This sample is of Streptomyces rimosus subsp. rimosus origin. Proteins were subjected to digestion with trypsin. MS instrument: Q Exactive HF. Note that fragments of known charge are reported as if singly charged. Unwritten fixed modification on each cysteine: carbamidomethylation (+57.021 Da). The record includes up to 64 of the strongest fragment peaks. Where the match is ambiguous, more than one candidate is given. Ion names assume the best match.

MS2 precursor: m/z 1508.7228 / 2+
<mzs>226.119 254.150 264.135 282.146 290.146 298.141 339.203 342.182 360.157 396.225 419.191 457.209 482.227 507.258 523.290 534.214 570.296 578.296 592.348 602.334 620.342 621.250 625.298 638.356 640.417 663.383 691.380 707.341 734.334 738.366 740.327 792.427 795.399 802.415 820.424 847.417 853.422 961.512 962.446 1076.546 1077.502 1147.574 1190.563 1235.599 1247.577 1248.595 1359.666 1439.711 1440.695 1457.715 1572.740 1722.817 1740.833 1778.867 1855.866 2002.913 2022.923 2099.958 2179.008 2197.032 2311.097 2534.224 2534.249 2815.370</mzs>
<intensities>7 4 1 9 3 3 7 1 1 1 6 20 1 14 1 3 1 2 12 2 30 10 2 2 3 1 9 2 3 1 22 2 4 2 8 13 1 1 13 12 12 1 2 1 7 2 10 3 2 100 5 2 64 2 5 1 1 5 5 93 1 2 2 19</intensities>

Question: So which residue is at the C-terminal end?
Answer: Arginine (R).

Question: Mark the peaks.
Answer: 226.119 = internal-PQ, 264.135 = internal-PPS-H2O, 282.146 = internal-PPS, 290.146 = y2, 298.141 = b3, 339.203 = internal-PQL, 342.182 = internal-PPF, 360.157 = internal-PFD, 419.191 = y3, 457.209 = internal-PPFD, 482.227 = b5, 507.258 = internal-PPSPQ, 523.290 = internal-PSPQL, 534.214 = y4, 620.342 = internal-PPSPQL, 621.250 = y5, 625.298 = internal-PPFDPA, 707.341 = b7, 734.334 = y6, 792.427 = a8, 802.415 = b8-H2O, 820.424 = b8, 847.417 = y7, 962.446 = y8, 1190.563 = y10, 1247.577 = y11, 1439.711 = y13-H2O, 1440.695 = y13-NH3, 1457.715 = y13, 1572.740 = y14, 1722.817 = y16-H2O, 1740.833 = y16, 1855.866 = y17, 2002.913 = y18, 2099.958 = y19, 2179.008 = y20-H2O, 2197.032 = y20

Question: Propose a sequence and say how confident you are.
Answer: (ac)-SAPPSPQLPPFDPADPLGIDDLLSDEDR
Est. probability: 0.99

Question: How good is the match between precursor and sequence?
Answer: The expected m/z is 1508.7247, making the error -1.3 ppm.

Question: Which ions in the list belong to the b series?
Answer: b3, b5, b7 and b8.